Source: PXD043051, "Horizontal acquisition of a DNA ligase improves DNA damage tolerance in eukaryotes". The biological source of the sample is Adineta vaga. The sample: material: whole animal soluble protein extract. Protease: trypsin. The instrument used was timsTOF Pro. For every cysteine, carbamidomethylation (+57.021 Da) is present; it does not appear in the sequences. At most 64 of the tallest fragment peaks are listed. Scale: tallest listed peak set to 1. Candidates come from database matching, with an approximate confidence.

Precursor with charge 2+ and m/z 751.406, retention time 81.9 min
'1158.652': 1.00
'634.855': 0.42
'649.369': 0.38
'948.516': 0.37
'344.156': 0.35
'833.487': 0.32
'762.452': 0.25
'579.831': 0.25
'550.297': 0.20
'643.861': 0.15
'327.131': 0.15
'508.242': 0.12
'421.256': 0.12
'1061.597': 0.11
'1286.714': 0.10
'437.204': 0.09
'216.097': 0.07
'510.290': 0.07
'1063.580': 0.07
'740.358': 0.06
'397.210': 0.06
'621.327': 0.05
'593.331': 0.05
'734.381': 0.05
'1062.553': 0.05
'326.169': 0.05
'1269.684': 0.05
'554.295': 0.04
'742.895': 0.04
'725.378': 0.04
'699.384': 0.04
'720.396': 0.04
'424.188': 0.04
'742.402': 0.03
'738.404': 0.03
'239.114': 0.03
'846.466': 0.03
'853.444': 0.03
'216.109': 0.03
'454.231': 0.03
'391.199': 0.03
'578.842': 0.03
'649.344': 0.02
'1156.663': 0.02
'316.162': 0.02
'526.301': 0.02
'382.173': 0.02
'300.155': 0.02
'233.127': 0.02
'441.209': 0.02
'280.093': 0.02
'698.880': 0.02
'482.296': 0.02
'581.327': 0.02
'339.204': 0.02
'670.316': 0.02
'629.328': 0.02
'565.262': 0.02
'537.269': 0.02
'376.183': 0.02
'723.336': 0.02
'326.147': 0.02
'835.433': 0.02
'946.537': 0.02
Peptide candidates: none found